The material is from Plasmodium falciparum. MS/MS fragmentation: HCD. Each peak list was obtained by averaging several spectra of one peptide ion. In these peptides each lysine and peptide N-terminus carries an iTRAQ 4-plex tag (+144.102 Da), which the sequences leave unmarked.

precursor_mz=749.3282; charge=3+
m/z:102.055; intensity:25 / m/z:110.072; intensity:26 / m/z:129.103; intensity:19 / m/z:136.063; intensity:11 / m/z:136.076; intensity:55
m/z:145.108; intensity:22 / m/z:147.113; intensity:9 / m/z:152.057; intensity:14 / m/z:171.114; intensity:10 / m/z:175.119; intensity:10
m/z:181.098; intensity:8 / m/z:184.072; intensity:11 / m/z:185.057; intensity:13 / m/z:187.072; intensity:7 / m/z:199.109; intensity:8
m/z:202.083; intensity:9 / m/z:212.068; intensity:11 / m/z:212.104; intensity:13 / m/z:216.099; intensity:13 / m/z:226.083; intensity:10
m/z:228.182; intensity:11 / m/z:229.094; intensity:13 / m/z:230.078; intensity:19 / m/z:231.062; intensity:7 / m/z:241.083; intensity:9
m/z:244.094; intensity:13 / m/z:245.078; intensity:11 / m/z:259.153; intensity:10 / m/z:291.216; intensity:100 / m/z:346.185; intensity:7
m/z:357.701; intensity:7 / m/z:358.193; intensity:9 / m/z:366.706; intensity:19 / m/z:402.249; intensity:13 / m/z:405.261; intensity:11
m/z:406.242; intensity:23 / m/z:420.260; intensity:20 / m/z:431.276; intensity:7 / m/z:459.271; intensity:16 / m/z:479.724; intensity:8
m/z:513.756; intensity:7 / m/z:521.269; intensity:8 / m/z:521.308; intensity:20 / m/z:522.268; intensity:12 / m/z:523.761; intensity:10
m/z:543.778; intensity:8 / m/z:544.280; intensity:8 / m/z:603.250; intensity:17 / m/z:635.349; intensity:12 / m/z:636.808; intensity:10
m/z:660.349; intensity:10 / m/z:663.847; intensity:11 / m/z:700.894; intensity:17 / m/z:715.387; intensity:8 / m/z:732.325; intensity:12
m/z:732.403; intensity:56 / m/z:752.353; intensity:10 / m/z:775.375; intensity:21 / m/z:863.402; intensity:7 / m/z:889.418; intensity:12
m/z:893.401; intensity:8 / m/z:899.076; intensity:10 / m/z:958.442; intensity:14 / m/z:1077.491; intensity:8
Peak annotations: 291.216 y1 +K; 420.260 y2 +E; 521.308 y3 +T; 635.349 y4 +N; 732.403 y5 +P; 366.706 y5^2; 1077.491 y8 +DDD; 259.153 b1 +N; 346.185 b2 +S; 459.271 b3 +L; 660.349 b5 +SN; 775.375 b6 +D; 889.418 b7 +N; 402.249 y2-18; 357.701 y5-18^2; 358.193 y5-17^2; 958.442 b8-98; 431.276 a3; 102.055 imm. E; 145.108 intact tag
Assignment: NSLSNDNS(ph)LDDDPNTEK
Estimated confidence: 0.99
Close rivals: -
PTMs: phosphorylation on S8 | Molecular formula: C81[13C]6H141N24[15N]2O41P | Calculated monoisotopic mass: 2244.9627 Da | Explained intensity: 43% | Cleavages seen: 12 of 16 | Stretches of unproven order: S4-N5, S8-L9